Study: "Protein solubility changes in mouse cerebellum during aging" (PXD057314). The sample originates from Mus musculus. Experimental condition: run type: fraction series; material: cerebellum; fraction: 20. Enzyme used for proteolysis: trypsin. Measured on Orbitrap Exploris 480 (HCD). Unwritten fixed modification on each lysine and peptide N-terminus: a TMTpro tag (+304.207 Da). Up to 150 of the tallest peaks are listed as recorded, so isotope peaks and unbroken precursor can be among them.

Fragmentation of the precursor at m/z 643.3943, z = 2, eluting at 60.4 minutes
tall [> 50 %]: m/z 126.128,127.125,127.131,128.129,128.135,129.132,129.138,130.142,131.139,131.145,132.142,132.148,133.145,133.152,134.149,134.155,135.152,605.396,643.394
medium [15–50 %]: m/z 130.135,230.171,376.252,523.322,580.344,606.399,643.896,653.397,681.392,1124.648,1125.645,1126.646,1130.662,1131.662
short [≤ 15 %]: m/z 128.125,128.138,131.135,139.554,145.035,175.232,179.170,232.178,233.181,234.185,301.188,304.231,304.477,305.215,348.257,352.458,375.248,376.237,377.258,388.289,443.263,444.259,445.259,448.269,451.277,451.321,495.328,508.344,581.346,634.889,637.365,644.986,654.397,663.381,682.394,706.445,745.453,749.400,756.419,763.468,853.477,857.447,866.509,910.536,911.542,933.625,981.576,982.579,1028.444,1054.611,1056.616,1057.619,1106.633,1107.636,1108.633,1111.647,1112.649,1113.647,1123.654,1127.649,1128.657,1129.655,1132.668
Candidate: AFGTPGK
Estimated confidence: 99%
Chemical formula: C47[13C]14H98N10[15N]4O15
Calculated mass: 1284.7687 Da
Precursor mass error: +4.1 ppm
Explained intensity: 85%
Backbone bonds with an ion: 6 of 6
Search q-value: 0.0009
From protein: Sodium-coupled neutral amino acid transporter 3 (Slc38a3, Q9DCP2)
Precursor neutral mass: 1284.774 Da
Residues whose order the peaks leave open: none
Ions assigned: 451.321 y1, 508.344 y2, 605.396 y3, 706.445 y4, 763.468 y5, 910.536 y6, 376.252 b1, 523.322 b2, 580.344 b3, 681.392 b4, 745.453 y5-H2O, 663.381 b4-H2O, 348.257 a1, 495.328 a2, 653.397 a4, 643.394 precursor++, 305.215 whole tag, 126.128 reporter ion, 127.125 reporter ion, 127.131 reporter ion, 128.125 reporter ion, 128.129 reporter ion, 128.135 reporter ion, 128.138 reporter ion, 129.132 reporter ion, 129.138 reporter ion, 130.135 reporter ion, 130.142 reporter ion, 131.135 reporter ion, 131.139 reporter ion, 131.145 reporter ion, 132.142 reporter ion, 132.148 reporter ion, 133.145 reporter ion, 133.152 reporter ion, 134.149 reporter ion, 134.155 reporter ion, 135.152 reporter ion, 377.258 b1 isotope, 581.346 b3 isotope, 606.399 y3 isotope, 643.896 precursor++ isotope, 654.397 a4 isotope, 682.394 b4 isotope, 911.542 y6 isotope